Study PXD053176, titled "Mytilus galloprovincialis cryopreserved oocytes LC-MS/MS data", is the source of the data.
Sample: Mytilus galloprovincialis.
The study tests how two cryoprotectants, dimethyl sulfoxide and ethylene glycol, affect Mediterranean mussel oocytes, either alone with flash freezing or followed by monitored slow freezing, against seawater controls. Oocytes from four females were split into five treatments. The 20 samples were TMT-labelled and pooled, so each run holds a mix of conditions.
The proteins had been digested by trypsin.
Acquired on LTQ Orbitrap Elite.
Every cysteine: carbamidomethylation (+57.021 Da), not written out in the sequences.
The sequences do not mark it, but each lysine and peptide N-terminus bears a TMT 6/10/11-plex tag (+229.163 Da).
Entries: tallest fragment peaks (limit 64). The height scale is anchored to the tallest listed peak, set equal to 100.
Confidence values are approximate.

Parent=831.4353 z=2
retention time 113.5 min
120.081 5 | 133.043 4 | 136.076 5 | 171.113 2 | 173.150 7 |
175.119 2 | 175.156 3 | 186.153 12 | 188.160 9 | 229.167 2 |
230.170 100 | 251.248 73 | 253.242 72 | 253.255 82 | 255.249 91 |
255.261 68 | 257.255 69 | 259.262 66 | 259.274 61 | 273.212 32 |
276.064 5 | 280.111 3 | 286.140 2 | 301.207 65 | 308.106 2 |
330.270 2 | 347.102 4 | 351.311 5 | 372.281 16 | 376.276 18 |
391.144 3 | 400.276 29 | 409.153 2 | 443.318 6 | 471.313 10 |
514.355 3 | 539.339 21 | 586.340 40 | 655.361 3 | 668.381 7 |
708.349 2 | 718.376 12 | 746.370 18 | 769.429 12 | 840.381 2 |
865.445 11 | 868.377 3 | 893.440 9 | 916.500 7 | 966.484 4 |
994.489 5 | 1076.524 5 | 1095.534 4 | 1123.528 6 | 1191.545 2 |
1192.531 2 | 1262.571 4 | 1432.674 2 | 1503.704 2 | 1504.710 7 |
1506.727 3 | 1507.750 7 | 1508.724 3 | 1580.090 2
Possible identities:
1. AVADCFTEYK (secure, 99%)
Modified residues: only the fixed ones
Molecular formula: C69[13C]8H118N14[15N]2O22S
Calculated mass: 1660.8536 Da
Precursor error: +1.4 ppm
Matched intensity: 40%
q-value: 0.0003
Protein's organism: Mytilus galloprovincialis
Residues the ladder does not order: none
Labelled peaks:
120.081 5 [imm(F)] | 133.043 4 [imm(C(cam))] | 136.076 5 [imm(Y)] | 171.113 2 [unassigned] | 173.150 7 [unassigned] |
175.119 2 [unassigned] | 175.156 3 [unassigned] | 186.153 12 [unassigned] | 188.160 9 [unassigned] | 229.167 2 [unassigned] |
230.170 100 [whole tag] | 251.248 73 [unassigned] | 253.242 72 [unassigned] | 253.255 82 [unassigned] | 255.249 91 [unassigned] |
255.261 68 [unassigned] | 257.255 69 [unassigned] | 259.262 66 [unassigned] | 259.274 61 [unassigned] | 273.212 32 [a1] |
276.064 5 [unassigned] | 280.111 3 [unassigned] | 286.140 2 [internal-VAD] | 301.207 65 [b1] | 308.106 2 [unassigned] |
330.270 2 [unassigned] | 347.102 4 [internal-ADC] | 351.311 5 [unassigned] | 372.281 16 [a2] | 376.276 18 [y1] |
391.144 3 [internal-CFT-18] | 400.276 29 [b2] | 409.153 2 [internal-CFT] | 443.318 6 [a3] | 471.313 10 [b3] |
514.355 3 [unassigned] | 539.339 21 [y2] | 586.340 40 [b4] | 655.361 3 [unassigned] | 668.381 7 [y3] |
708.349 2 [unassigned] | 718.376 12 [a5] | 746.370 18 [b5] | 769.429 12 [y4] | 840.381 2 [unassigned] |
865.445 11 [a6] | 868.377 3 [unassigned] | 893.440 9 [b6] | 916.500 7 [y5] | 966.484 4 [unassigned] |
994.489 5 [b7] | 1076.524 5 [y6] | 1095.534 4 [a8] | 1123.528 6 [b8] | 1191.545 2 [y7] |
1192.531 2 [unassigned] | 1262.571 4 [unassigned] | 1432.674 2 [unassigned] | 1503.704 2 [unassigned] | 1504.710 7 [unassigned] |
1506.727 3 [unassigned] | 1507.750 7 [unassigned] | 1508.724 3 [unassigned] | 1580.090 2 [unassigned]